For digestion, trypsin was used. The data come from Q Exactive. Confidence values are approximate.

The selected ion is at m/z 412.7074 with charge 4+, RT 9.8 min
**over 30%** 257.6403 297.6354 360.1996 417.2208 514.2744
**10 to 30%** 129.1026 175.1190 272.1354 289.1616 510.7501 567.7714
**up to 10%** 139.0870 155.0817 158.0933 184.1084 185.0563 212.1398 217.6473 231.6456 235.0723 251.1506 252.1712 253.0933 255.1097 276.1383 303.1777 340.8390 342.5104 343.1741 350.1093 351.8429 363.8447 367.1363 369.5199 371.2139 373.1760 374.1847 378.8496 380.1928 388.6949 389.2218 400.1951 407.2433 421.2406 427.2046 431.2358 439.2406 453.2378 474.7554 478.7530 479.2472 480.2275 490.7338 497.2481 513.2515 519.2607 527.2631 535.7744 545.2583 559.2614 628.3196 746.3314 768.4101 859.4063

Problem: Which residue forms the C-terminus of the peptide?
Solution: Arginine, written R.

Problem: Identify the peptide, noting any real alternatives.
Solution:
- M(+15.99)KLHELHDNPGANR - 99%

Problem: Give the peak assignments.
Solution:
155.08: int PG
158.09: y1-NH3
175.12: y1
212.14: b2-CH4SO
251.15: int LH
253.09: int HD
257.64: y5^2
272.14: y2-NH3
276.14: b2
289.16: y2
340.84: b8^3
343.17: y3-NH3
360.20: y3
367.14: int HDN
371.21: b3-H2O
378.85: b9^3
380.19: int LHE
389.22: b3
400.20: y4-NH3
417.22: y4
453.24: b7^2
497.25: y9^2
510.75: b8^2
514.27: y5
559.26: b9-NH3^2
567.77: b9^2
628.32: y6
768.41: b6

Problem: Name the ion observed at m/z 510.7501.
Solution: The peak at m/z 510.7501 is b8^2: the first 8 residues (MKLHELHD), charge 2+.

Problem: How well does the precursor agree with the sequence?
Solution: m/z (calc) = 412.7060; error = +3.5 ppm.

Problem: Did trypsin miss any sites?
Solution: Yes; the enzyme missed 1, after K2.